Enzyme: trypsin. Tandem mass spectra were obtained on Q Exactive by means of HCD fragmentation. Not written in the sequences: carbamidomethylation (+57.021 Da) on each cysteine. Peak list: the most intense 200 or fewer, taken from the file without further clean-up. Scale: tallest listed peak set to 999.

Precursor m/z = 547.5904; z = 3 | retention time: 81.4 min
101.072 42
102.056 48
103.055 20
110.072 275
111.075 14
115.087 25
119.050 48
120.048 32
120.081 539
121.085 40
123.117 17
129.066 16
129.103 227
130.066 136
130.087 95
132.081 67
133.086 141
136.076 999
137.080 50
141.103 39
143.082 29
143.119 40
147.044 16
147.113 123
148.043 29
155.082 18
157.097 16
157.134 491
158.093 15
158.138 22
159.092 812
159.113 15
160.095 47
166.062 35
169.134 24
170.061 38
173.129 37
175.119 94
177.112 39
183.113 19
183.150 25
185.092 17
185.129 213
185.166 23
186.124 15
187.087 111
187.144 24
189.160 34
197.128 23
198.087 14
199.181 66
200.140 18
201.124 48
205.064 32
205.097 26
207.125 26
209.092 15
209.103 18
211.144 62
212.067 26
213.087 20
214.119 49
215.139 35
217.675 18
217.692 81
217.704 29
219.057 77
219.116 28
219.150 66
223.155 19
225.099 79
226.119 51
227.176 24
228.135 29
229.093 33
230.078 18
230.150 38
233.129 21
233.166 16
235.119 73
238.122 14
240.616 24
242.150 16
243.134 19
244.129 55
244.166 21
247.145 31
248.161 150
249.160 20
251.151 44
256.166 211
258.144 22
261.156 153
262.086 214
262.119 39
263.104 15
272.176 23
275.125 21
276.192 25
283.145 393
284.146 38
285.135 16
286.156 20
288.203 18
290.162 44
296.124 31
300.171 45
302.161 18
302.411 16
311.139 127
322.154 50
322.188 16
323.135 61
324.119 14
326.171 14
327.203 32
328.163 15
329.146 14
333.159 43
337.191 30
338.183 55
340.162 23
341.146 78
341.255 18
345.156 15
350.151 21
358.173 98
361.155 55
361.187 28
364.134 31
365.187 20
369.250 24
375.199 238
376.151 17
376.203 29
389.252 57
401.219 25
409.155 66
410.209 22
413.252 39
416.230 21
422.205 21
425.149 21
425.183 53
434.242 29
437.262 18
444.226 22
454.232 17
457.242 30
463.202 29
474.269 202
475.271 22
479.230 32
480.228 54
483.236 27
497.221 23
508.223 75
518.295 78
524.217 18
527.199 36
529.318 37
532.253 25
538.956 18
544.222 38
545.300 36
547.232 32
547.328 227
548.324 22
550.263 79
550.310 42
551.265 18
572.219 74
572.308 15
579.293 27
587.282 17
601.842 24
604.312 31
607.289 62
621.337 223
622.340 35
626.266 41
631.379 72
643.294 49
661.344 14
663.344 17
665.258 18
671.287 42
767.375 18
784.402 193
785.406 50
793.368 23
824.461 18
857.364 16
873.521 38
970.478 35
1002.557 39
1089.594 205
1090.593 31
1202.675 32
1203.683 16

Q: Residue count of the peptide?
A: 13 amino acid residues.

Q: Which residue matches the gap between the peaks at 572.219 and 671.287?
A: gap=99.068; residue=valine (V); residue mass=99.068

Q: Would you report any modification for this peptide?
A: Yes. Reportable: oxidation on M5.

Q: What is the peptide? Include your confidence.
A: YFGGM(+15.99)VWYFVNNK
Estimated confidence: 99%

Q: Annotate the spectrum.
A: 147.113 y(1) +K; 261.156 y(2) +N; 375.199 y(3) +N; 474.269 y(4) +V; 621.337 y(5) +F; 784.402 y(6) +Y; 970.478 y(7) +W; 311.139 b(2) +YF; 425.183 b(4) +GG; 572.219 b(5) +M(+15.99); 671.287 b(6) +V; 857.364 b(7) +W; 129.103 y(1)-H2O; 130.087 y(1)-NH3; 244.129 y(2)-NH3; 358.173 y(3)-NH3; 457.242 y(4)-NH3; 604.312 y(5)-NH3; 767.375 y(6)-NH3; 350.151 b(3)-H2O; 508.223 b(5)-CH4SO; 607.289 b(6)-CH4SO; 793.368 b(7)-CH4SO; 283.145 a(2); 544.222 a(5); 643.294 a(6); 186.124 internal VN-CO; 205.064 internal GM(+15.99); 205.097 internal FG; 214.119 internal VN; 219.150 internal FV-CO; 229.093 internal NN; 247.145 internal FV; 262.086 internal GGM(+15.99); 262.119 internal FGG; 286.156 internal VW; 328.163 internal VNN; 361.155 internal GGM(+15.99)V; 361.187 internal FVN; 409.155 internal FGGM(+15.99); 410.209 internal YFV; 497.221 internal WYF; 120.081 Imm-F; 136.076 Imm-Y; 159.092 Imm-W; 121.085 Imm-F isotope; 137.080 Imm-Y isotope; 160.095 Imm-W isotope; 284.146 a(2) isotope; 376.203 y(3) isotope; 475.271 y(4) isotope; 622.340 y(5) isotope; 785.406 y(6) isotope